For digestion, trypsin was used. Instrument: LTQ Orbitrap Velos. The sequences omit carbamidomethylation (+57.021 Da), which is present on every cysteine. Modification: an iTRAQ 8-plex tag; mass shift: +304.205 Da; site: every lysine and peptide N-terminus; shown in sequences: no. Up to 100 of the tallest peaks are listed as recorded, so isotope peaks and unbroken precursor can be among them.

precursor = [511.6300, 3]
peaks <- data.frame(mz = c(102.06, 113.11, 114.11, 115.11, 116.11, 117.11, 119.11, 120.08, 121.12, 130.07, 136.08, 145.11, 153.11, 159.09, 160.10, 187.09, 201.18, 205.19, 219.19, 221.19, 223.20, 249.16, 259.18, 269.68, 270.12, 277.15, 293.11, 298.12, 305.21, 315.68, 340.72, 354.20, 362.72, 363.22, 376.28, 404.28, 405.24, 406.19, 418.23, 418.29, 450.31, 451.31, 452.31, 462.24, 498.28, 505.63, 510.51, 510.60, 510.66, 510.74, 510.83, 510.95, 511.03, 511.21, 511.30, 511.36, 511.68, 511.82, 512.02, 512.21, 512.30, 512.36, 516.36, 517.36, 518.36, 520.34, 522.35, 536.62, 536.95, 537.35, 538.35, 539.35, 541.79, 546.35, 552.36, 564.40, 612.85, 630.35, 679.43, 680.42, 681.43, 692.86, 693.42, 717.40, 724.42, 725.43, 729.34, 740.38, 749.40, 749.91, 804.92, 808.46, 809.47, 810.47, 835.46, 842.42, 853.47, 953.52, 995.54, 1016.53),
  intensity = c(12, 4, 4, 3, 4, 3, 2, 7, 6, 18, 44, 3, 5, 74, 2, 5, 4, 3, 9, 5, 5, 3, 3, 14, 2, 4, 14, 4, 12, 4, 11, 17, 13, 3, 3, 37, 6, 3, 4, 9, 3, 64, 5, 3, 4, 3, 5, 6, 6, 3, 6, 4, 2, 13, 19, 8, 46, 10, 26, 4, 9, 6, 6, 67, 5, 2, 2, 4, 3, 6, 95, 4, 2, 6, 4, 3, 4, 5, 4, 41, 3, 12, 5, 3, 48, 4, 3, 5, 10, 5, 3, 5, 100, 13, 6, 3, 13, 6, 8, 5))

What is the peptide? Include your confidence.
{"VIYEWSK": "good, 90%"}

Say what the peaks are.
E immonium at 102.06 | reporter at 113.11 | reporter at 114.11 | reporter at 115.11 | reporter at 116.11 | reporter at 117.11 | reporter at 119.11 | reporter at 121.12 | Y immonium at 136.08 | W immonium at 159.09 | W immonium isotope at 160.10 | internal IY-28 at 249.16 | y2^2+ at 269.68 | internal IY at 277.15 | internal YE at 293.11 | intact tag at 305.21 | y3-17^2+ at 354.20 | y3^2+ at 362.72 | y3^2+ isotope at 363.22 | a1 at 376.28 | b1 at 404.28 | internal IYE at 406.19 | y4-18^2+ at 418.23 | y1 at 451.31 | precursor-18^3+ at 505.63 | b2 at 517.36 | b2 isotope at 518.36 | y2-18 at 520.34 | y2 at 538.35 | y2 isotope at 539.35 | b3 at 680.42 | b3 isotope at 681.43 | y3 at 724.42 | y3 isotope at 725.43 | b4 at 809.47 | b4 isotope at 810.47 | y4-18 at 835.46 | y4 at 853.47 | b5 at 995.54 | y5 at 1016.53

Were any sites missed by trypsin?
It has none.